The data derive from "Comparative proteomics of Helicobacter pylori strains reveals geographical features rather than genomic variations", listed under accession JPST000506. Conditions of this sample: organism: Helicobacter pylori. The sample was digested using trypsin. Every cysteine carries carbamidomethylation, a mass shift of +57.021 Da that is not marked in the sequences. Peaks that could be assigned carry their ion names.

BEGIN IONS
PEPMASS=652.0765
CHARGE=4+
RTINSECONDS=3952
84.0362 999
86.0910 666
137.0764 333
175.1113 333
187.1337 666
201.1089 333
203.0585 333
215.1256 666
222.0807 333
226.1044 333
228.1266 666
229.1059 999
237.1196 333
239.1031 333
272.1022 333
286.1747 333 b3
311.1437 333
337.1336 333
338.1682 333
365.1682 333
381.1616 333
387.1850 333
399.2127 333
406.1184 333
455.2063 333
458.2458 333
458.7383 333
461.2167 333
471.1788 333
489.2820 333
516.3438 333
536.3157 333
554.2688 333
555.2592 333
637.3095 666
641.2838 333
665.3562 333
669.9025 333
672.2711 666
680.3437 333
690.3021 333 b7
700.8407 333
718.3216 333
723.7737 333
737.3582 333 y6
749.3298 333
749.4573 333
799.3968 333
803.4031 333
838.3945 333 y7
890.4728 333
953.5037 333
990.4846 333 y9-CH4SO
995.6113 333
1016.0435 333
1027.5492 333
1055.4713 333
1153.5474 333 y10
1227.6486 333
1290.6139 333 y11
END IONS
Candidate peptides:
#1 TLADSSDILNIATHVSETTM[+15.9949]NLDK (0.90)
Monoisotopic mass: 2604.2589 Da
Backbone bonds with an ion: 6 of 23
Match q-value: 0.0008
Protein match: HAMP domain-containing protein (EGW01_07330, A0A3N5CDI0)
Organism: Helicobacter pylori
Precursor neutral mass: 2604.277 Da
Stretches of unproven order: T1-A3, D4-D7, I8-T13, V15-E17, T19-K24